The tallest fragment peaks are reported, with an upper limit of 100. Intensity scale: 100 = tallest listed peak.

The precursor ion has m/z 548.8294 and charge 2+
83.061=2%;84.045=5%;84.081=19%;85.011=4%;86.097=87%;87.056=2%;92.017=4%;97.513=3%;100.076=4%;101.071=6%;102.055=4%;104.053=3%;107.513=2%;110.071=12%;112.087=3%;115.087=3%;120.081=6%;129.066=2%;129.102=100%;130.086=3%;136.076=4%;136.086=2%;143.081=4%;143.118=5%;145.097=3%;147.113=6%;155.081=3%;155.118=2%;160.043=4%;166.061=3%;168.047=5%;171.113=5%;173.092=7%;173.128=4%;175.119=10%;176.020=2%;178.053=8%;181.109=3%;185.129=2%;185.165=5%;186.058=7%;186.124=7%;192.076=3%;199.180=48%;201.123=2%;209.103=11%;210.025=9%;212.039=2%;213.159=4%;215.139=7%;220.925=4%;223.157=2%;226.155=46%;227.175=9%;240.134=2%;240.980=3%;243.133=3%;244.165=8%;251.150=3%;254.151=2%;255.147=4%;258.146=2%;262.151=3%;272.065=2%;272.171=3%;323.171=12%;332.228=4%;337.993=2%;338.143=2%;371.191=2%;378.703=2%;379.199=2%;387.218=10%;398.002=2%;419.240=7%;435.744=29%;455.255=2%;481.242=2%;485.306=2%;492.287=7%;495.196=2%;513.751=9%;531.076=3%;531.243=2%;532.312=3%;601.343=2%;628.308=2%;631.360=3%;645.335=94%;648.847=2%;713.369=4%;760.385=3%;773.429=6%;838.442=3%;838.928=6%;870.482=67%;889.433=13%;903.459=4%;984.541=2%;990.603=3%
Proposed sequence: IIPKPEFPR, very strong, 99%
Mods: none; Molecular formula: C53H85N13O12; Theoretical neutral mass: 1095.6441 Da; Order not fixed by the main ion series: P5-E6
Peak labels:
* 84.045 = imm(E-18)
* 84.081 = imm(K-17)
* 86.097 = imm(L/I)
* 102.055 = imm(E)
* 112.087 = imm(R-17)
* 120.081 = imm(F)
* 175.119 = y1
* 199.180 = a2
* 226.155 = int PK
* 227.175 = b2
* 255.147 = y2-17
* 272.171 = y2
* 323.171 = y5^2
* 378.703 = y6-17^2
* 387.218 = y6^2
* 419.240 = y3
* 435.744 = y7^2
* 492.287 = y8^2
* 628.308 = y5-17
* 645.335 = y5
* 773.429 = y6
* 870.482 = y7

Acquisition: Species listed for the study: Homo sapiens and Mus musculus. The protein sample was treated with trypsin for digestion. Spectra from Q Exactive.